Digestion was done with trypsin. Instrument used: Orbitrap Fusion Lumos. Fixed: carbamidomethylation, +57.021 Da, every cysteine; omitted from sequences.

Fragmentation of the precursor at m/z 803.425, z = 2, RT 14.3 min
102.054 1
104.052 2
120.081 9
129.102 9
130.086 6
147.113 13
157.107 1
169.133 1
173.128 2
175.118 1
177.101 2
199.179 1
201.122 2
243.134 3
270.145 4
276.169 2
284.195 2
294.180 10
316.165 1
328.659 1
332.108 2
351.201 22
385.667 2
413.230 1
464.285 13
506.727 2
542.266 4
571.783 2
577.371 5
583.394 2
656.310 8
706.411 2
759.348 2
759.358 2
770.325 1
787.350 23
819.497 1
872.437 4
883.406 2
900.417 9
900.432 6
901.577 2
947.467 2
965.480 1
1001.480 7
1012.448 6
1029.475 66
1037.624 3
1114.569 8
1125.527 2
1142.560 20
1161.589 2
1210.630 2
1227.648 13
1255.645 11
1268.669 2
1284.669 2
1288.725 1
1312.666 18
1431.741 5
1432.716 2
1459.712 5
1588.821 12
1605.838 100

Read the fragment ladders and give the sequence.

The precursor at m/z 803.425, charge 2+, has a neutral mass of 1604.835 Da.

y-ion ladder, read starting at the C-terminus, from H2O plus a proton (19.018):
y1 147.113: +128.095 = K
y2 294.180: +147.067 = F
y3 351.201: +57.021 = G
y4 464.285: +113.084 = L/I
y5 577.371: +113.086 = L/I
y6 706.411: +129.040 = E
y7 819.497: +113.086 = L/I
Beyond the last y ion, up to the whole peptide (MH+): 786.35 = a stretch of undetermined residues

b series, N-terminal residue first, counted from a proton (1.007):
b 542.266: +541.259 = a stretch of undetermined residues
b 656.310: +114.044 = N
b 787.350: +131.040 = M
b 900.432: +113.082 = L/I
b 1029.475: +129.043 = E
b 1142.560: +113.085 = L/I
b 1255.645: +113.085 = L/I
b 1312.666: +57.021 = G
Last b ion to MH+ minus water: 275.17 = a gap that could be F + K

These singly charged ions give only part of the sequence: [541.259 Da]NMLELLGFK. L is written for L/I.

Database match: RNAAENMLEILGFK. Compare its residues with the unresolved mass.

Gap 541.259 -> RNAAE (541.261)
Its calculated mass is 1604.834 Da, and the precursor gives 1604.835.

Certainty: very strong
Assigned peaks:
- E immonium, 102.054
- M immonium, 104.052
- F immonium, 120.081
- y1-18, 129.102
- y1-17, 130.086
- y1, 147.113
- internal LE, 243.134
- y2-18, 276.169
- internal ILG, 284.195
- y2, 294.180
- y3, 351.201
- b7-17^2+, 385.667
- y4, 464.285
- b9-17^2+, 506.727
- b5, 542.266
- b10^2+, 571.783
- y5, 577.371
- b6, 656.310
- y6, 706.411
- a7, 759.358
- b7-17, 770.325
- b7, 787.350
- y7, 819.497
- a8, 872.437
- b8-17, 883.406
- b8, 900.432
- a9, 1001.480
- b9-17, 1012.448
- b9, 1029.475
- a10, 1114.569
- b10-17, 1125.527
- b10, 1142.560
- a11, 1227.648
- b11, 1255.645
- a12, 1284.669
- b12, 1312.666
- y13-17, 1432.716
- parent, 1605.838